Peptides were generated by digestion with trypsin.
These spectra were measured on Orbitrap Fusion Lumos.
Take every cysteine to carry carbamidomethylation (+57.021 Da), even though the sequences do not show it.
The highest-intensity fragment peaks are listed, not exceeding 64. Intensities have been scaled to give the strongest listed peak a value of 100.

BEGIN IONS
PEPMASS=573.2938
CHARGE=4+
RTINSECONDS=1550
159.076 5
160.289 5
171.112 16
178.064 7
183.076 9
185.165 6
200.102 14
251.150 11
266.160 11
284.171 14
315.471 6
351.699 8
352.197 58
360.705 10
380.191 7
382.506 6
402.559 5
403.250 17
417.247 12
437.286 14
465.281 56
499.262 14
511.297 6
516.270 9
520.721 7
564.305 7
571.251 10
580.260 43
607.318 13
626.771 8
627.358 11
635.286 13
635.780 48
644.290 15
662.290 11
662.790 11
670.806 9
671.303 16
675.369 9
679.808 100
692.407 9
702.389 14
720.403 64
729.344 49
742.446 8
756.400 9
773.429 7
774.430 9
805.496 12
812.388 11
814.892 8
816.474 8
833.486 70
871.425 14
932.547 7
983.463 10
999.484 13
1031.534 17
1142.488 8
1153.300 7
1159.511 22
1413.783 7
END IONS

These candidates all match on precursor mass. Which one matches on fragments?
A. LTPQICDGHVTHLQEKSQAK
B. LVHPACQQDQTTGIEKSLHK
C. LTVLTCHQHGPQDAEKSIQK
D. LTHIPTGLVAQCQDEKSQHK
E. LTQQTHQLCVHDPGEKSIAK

Option D: LTHIPTGLVAQCQDEKSQHK. Compare the matched b and y ions: 0 for A, 1 for B, 0 for C, 18 for D and 1 for E.

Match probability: 99%
Ions assigned: 284.171 (y2) | 499.262 (y4) | 627.358 (y5) | 756.400 (y6) | 871.425 (y7) | 999.484 (y8) | 1159.511 (y9) | 580.260 (y9 2+) | 644.290 (y10 2+) | 679.808 (y11 2+) | 729.344 (y12 2+) | 352.197 (b3) | 465.281 (b4) | 720.403 (b7) | 360.705 (b7 2+) | 833.486 (b8) | 417.247 (b8 2+) | 932.547 (b9) | 266.160 (y2-H2O) | 1142.488 (y9-NH3) | 571.251 (y9-H2O 2+) | 635.286 (y10-H2O 2+) | 635.780 (y10-NH3 2+) | 670.806 (y11-H2O 2+) | 702.389 (b7-H2O) | 351.699 (b7-H2O 2+) | 437.286 (a4) | 692.407 (a7) | 805.496 (a8) | 159.076 (internal TG) | 171.112 (internal GL) | 200.102 (internal AQ) | 251.150 (internal HI)